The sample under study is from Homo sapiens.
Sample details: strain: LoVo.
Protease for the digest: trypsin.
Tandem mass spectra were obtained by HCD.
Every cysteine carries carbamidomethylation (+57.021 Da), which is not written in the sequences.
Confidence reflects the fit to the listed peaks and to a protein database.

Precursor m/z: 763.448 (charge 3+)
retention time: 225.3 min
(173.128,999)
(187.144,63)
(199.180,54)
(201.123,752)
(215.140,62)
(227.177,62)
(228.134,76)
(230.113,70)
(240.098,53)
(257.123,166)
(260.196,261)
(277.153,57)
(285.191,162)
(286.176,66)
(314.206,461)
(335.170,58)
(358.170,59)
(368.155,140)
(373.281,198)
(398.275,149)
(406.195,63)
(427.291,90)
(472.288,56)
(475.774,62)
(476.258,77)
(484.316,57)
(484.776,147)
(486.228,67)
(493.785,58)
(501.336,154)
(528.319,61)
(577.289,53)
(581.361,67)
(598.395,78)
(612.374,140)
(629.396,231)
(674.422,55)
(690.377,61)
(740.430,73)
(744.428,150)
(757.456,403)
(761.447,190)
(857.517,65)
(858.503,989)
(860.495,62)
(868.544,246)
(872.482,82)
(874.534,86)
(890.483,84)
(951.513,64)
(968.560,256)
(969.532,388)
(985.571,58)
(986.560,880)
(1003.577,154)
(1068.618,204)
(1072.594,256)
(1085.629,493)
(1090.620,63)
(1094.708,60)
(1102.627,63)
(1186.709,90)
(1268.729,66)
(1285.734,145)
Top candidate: TVIIK(carb)YLESLVQTQQQLIK
Estimated confidence: 99%
Modifications: carbamylation on K5; Explained intensity: 85%; Bond coverage: 16 of 18; From protein: Sorting nexin-2 (SNX2, O60749); Location: 488-506; Species: Homo sapiens; Neutral mass: 2287.322 Da; Residues whose order the peaks leave open: T1-V2, I18-K19
Fragment ions:
- 260.196: y2
- 373.281: y3
- 187.144: y3++
- 501.336: y4
- 629.396: y5
- 757.456: y6
- 858.503: y7
- 986.560: y8
- 493.785: y8++
- 1085.629: y9
- 1285.734: y11
- 201.123: b2
- 314.206: b3
- 427.291: b4
- 598.395: b5
- 761.447: b6
- 874.534: b7
- 1003.577: b8
- 1090.620: b9
- 484.316: y4-NH3
- 612.374: y5-NH3
- 740.430: y6-NH3
- 968.560: y8-H2O
- 969.532: y8-NH3
- 484.776: y8-H2O++
- 1268.729: y11-NH3
- 581.361: b5-NH3
- 744.428: b6-NH3
- 857.517: b7-NH3
- 985.571: b8-H2O
- 1072.594: b9-H2O
- 173.128: a2
- 199.180: internal-II-CO
- 227.177: internal-II
- 228.134: internal-VQ
- 230.113: internal-QT
- 257.123: internal-QQ
- 277.153: internal-YL
- 285.191: internal-IK(carb)
- 335.170: internal-K(carb)Y
- 358.170: internal-QTQ
- 398.275: internal-IIK(carb)
- 406.195: internal-YLE
- 486.228: internal-QTQQ